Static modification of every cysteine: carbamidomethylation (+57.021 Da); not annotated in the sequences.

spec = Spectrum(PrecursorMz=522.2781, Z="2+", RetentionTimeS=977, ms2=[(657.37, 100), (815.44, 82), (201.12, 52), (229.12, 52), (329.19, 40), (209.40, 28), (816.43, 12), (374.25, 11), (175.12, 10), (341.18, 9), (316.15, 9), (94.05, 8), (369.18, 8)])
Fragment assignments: y1 +R = 175.12, y3 +AK = 374.25, y6 +PAD = 657.37, y6 2+ = 329.19, y8 +SA = 815.44, b2 +VE = 229.12, b3 +S = 316.15, b4-H2O = 369.18, a2 = 201.12
Top candidate: VESAPADAKR, confident
Elemental formula: C43H74N14O16
Calculated mass: 1042.5407 Da
Precursor error: +0.9 ppm
Neutral mass: 1042.542 Da
Stretches of unproven order: V1-E2, P5-D7, A8-K9

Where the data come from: The material is from Burkholderia sp. H5.7(2011). Sample conditions: strain: SRS-46; genome: SAMN08567954; material: cells; treatment: untreated (no uranium); dose: 0 µM uranium; time: 1 day; medium: 4 M medium with 0.04% yeast extract. Enzyme used for proteolysis: trypsin. Measured on Q Exactive.